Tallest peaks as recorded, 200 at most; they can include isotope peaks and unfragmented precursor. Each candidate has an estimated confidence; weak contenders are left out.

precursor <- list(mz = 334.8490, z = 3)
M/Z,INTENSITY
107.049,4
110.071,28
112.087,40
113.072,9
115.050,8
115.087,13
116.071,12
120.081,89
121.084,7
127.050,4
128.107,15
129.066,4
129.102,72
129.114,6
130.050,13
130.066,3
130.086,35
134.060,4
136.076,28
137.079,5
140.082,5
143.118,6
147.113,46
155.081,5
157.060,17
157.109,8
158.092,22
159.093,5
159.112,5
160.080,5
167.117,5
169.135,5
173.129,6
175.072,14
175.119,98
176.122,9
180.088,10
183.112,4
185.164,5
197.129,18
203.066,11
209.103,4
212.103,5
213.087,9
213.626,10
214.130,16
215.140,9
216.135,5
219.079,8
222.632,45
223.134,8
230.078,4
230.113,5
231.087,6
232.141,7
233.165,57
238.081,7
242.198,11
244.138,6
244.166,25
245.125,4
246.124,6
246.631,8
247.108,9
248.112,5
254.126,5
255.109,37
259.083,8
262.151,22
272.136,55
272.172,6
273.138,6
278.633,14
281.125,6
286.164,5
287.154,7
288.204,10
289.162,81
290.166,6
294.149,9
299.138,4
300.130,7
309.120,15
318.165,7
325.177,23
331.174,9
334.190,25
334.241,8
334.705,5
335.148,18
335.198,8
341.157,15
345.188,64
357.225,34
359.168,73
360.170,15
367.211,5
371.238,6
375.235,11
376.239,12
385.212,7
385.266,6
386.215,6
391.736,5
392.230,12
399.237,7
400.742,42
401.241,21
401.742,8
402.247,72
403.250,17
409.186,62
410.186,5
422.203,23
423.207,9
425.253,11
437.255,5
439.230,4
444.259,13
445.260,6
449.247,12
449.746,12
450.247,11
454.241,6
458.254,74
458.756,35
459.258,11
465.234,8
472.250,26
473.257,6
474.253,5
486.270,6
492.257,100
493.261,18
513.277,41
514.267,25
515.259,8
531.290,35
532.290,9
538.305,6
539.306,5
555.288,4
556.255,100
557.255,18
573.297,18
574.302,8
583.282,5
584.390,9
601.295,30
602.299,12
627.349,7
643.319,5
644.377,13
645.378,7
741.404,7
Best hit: SDRIEINR (99%)
Modifications: none
Calculated mass: 1001.5254 Da
Mass error: -0.2 ppm
Share of listed intensity explained: 41%
Observed mass: 1001.525 Da
Residues the ladder does not order: none
Ion assignments:
175.12,y(1)
289.16,y(2)
458.25,y(7)²⁺
359.17,b(3)
402.25,y(3)
272.14,y(2)-NH3
400.74,y(6)²⁺
513.28,y(4)-H2O
112.09,R-NH3 immonium
531.29,y(4)
458.76,y(7)²⁺+i
601.30,b(5)
472.25,b(4)
514.27,y(4)-NH3
158.09,y(1)-NH3
401.24,y(6)²⁺+i
573.30,a(5)
403.25,y(3)+i
360.17,b(3)+i
341.16,b(3)-H2O
175.07,a(2)
644.38,y(5)
444.26,a(4)
602.30,b(5)+i
392.23,y(6)-NH3²⁺
449.75,y(7)-NH3²⁺
449.25,y(7)-H2O²⁺
203.07,b(2)
450.25,y(7)-NH3²⁺+i
459.26,y(7)²⁺+2i
180.09,b(3)²⁺
331.17,a(3)
532.29,y(4)+i
176.12,y(1)+i
401.74,y(6)²⁺+2i
574.30,a(5)+i
157.11,y(1)-H2O
645.38,y(5)+i
399.24,internal-RIE
627.35,y(5)-NH3
290.17,y(2)+i
473.26,b(4)+i
454.24,b(4)-H2O
273.14,y(2)-NH3+i
445.26,a(4)+i
129.11,R immonium
391.74,y(6)-H2O²⁺
583.28,b(5)-H2O

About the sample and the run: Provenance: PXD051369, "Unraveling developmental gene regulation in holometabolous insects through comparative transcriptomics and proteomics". The biological material was derived from Bombyx mori. The sample: material: whole animal; time: egg, freshly laid (white); stage: egg. The peptides result from digestion with trypsin. Data were collected with HCD fragmentation on Orbitrap Exploris 480.